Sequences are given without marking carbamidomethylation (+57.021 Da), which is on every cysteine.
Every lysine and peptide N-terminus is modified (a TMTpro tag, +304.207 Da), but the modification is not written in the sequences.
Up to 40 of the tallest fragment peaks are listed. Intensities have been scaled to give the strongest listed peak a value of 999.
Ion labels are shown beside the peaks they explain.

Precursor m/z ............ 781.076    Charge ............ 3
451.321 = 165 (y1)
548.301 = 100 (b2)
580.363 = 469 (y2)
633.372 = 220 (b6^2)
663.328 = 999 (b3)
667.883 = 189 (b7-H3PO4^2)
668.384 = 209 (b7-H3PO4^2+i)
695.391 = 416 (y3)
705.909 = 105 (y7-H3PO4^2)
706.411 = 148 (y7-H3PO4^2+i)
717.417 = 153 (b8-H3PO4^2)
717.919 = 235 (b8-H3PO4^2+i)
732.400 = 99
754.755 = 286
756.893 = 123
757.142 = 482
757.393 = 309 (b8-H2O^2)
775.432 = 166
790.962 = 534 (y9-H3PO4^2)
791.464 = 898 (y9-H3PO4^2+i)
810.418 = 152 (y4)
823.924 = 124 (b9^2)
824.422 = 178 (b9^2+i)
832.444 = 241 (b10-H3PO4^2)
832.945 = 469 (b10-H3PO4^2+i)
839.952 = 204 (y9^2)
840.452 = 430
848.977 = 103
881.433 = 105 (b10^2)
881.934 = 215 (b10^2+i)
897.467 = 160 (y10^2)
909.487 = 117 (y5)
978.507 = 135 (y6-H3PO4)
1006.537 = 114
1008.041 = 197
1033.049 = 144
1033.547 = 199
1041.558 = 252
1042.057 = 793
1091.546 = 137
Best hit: NEDGIKS(+79.97)VDDEK - confident
Calculated monoisotopic mass: 2340.2032 Da
Matched intensity: 67%
Backbone bonds with an ion: 8 of 11
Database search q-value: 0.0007
Observed mass: 2340.206 Da
Stretches of unproven order: N1-E2, G4-K6

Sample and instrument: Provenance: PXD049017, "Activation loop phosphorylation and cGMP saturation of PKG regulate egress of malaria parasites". Sample from Plasmodium falciparum 3D7. Conditions of this sample: strain: 3D7; material: schizonts; treatment: compound 2 for 2 h then washout for 15 min; extract: phosphopeptides (SMOAC TiO2 and Fe-NTA), high pH reversed-phase fraction; tmt mix: PKG-GFP control, pkg T695A and pkg T695E lines (rapamycin treated), 3 biological x 2 technical replicates; fraction: 4. The digestion used trypsin. Which instrument and fragmentation? Orbitrap Eclipse and CID.